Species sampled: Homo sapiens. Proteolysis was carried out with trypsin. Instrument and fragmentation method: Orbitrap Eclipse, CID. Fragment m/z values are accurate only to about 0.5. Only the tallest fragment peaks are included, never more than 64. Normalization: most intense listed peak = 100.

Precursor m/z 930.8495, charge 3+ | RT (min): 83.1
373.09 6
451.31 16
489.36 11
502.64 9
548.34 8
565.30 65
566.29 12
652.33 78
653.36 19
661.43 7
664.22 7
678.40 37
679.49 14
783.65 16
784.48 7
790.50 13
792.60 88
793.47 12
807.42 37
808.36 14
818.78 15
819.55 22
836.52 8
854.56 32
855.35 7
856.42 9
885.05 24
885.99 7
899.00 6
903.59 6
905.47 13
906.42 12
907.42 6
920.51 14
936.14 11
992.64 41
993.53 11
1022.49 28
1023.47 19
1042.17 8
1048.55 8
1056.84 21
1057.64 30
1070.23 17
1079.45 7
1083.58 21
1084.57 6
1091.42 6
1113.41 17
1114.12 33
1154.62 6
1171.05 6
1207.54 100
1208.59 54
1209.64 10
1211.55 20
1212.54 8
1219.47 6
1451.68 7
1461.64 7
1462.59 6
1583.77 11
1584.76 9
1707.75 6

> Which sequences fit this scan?
(tmtpro)-ALYPSSVGQPFQGAYLEINK(tmtpro) (0.99)

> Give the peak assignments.
451.31 -> y1, 489.36 -> b2, 548.34 -> y2-NH3, 565.30 -> y2, 566.29 -> y2 isotope, 652.33 -> b3, 653.36 -> b3 isotope, 678.40 -> y3, 679.49 -> y3 isotope, 790.50 -> b12++, 792.60 -> y11++, 807.42 -> y4, 808.36 -> y4 isotope, 818.78 -> b13++, 836.52 -> b5, 854.56 -> b14++, 856.42 -> y12++, 885.05 -> y13++, 903.59 -> y5-NH3, 905.47 -> b6-H2O, 920.51 -> y5, 936.14 -> b15++, 992.64 -> b16++, 1022.49 -> b7, 1023.47 -> b7 isotope, 1056.84 -> b17++, 1070.23 -> y17++, 1079.45 -> b8, 1083.58 -> y6, 1084.57 -> y6 isotope, 1113.41 -> b18++, 1154.62 -> y7, 1171.05 -> b19++, 1207.54 -> b9, 1208.59 -> b9 isotope, 1211.55 -> y8, 1212.54 -> y8 isotope, 1451.68 -> b11, 1583.77 -> y11, 1584.76 -> y11 isotope, 1707.75 -> b14

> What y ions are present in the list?
y1, y2, y3, y4, y5, y6, y7, y8, y11, y12, y13 and y17.

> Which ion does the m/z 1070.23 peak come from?
That's y17++ at m/z 1070.23, in other words the last 17 residues (PSSVGQPFQGAYLEINK), charge 2+.

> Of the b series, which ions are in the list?
b2, b3, b5, b7, b8, b9, b11, b12, b13, b14, b15, b16, b17, b18 and b19.

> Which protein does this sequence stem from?
Unconventional myosin-Ib (MYO1B, O43795), residues 953 to 972.